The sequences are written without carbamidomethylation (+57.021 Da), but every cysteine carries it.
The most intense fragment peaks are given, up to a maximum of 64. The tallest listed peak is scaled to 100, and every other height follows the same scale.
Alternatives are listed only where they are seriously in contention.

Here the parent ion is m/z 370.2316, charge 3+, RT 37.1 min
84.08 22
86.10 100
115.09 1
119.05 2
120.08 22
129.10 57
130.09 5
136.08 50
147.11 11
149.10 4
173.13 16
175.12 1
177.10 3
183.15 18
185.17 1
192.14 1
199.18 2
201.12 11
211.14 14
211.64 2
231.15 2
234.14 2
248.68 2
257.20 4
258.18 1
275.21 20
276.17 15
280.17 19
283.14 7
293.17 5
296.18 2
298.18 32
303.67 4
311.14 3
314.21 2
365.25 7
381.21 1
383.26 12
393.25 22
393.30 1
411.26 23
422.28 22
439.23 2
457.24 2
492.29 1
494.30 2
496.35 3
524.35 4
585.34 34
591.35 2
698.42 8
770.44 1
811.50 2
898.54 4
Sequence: PLSLIYFKK, 0.99
PTMs: none | Elemental formula: C56H89N11O12 | Cleavage: one end was not made by the enzyme
What each peak is:
m/z 147.11: y1
m/z 275.21: y2
m/z 422.28: y3
m/z 211.64: y3^2
m/z 585.34: y4
m/z 293.17: y4^2
m/z 698.42: y5
m/z 811.50: y6
m/z 898.54: y7
m/z 211.14: b2
m/z 298.18: b3
m/z 411.26: b4
m/z 524.35: b5
m/z 129.10: y1-H2O
m/z 130.09: y1-NH3
m/z 257.20: y2-H2O
m/z 258.18: y2-NH3
m/z 280.17: b3-H2O
m/z 393.25: b4-H2O
m/z 183.15: a2
m/z 383.26: a4
m/z 496.35: a5
m/z 173.13: internal-LS-CO
m/z 201.12: internal-LS
m/z 276.17: internal-FK
m/z 283.14: internal-YF-CO
m/z 311.14: internal-YF
m/z 314.21: internal-LSL
m/z 439.23: internal-YFK
m/z 84.08: imm(K-NH3)
m/z 86.10: imm(L/I)
m/z 120.08: imm(F)
m/z 136.08: imm(Y)

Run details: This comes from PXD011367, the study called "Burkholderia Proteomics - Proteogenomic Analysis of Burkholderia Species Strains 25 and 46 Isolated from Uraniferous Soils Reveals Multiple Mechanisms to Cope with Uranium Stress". The sample is from Burkholderia sp. H5.7(2011). Conditions of this sample: strain: SRS-46; genome: SAMN08567954; material: cells; treatment: untreated (no uranium); dose: 0 µM uranium; time: 1 day; medium: 4 M medium with 0.04% yeast extract. Enzyme used for proteolysis: trypsin. What were the spectra measured on? Q Exactive.